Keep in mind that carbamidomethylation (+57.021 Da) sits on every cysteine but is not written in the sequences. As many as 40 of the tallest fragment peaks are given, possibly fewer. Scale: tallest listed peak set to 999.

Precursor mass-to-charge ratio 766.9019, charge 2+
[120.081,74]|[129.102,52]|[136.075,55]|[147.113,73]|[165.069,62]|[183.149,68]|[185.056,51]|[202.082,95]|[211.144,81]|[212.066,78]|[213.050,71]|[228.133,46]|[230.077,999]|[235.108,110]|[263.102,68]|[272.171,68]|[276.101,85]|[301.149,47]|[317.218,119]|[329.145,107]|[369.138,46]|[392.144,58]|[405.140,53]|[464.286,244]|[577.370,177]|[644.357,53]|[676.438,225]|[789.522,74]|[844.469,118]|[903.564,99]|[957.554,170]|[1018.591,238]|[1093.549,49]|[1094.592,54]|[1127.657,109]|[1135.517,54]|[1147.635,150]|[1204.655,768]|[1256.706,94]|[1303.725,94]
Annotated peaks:
120.081 imm F
129.102 y1-H2O
147.113 y1
202.082 a2
212.066 b2-H2O
213.050 b2-NH3
228.133 int(NI)
230.077 b2
301.149 a3
317.218 y3
329.145 b3
369.138 b4-NH3
464.286 y4
577.370 y5
676.438 y6
789.522 y7
903.564 y8
1018.591 y9
1147.635 y10
1204.655 y11
1303.725 y12
Plausible peptides:
* DNVGEDNIVIFGLK, probability 99%
Modifications: none; Elemental formula: C68H109N17O23; Bond coverage: 11 of 13; Observed mass: 1531.789 Da
Apparently also in the isolation window: M(ox)QEGILSLMQLPR, 2+, precursor 766.40. Ions: y2 272.171, b2 276.101, b3 405.140, y5 644.357, y7 844.469, y8 957.554, y10 1127.657, y11 1256.706

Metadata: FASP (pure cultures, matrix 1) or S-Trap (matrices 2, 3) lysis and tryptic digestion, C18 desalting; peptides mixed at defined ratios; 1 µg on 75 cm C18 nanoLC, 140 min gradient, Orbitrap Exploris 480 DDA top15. Protein cleavage by trypsin. Instrument = Orbitrap Exploris 480; fragmentation = HCD.